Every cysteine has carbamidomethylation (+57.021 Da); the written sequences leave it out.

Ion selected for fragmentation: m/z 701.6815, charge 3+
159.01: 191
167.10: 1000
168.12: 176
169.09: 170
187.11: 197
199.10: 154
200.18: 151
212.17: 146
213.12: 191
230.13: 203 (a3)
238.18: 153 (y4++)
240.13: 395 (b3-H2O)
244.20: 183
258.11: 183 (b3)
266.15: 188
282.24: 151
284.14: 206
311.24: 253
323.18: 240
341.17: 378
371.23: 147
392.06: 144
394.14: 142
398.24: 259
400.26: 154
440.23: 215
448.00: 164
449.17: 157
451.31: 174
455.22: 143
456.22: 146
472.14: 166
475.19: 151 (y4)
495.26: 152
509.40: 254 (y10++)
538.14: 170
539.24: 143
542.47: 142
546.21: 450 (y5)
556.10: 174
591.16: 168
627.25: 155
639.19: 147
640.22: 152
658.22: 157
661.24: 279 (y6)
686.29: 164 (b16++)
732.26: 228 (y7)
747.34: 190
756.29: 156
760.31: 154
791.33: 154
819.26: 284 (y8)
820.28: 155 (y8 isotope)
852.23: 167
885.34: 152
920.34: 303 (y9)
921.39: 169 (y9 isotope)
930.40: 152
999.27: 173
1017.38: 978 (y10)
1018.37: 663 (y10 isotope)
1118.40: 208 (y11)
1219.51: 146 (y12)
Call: GVTASASPAAATTPTSADAATQR (90%)
Modifications: none | Elemental formula: C85H143N27O35 | Share of listed intensity explained: 38% | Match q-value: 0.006 | Protein match: Merozoite surface protein 1 (PBANKA_0831000, A0A509ALB2) | Position in protein: 1338-1360 | Residues the ladder does not order: G1-T3, A4-A11, A20-R23

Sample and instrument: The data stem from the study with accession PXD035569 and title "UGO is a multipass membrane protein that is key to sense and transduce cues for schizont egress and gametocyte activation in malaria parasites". The sample is from Plasmodium berghei ANKA. Conditions of this sample: strain: ANKA; material: purified gametocytes; extract: co-immunoprecipitation, on-bead trypsin digest. Enzyme: trypsin. Data were collected on Orbitrap Fusion Lumos. Fragment m/z values are accurate only to about 0.5.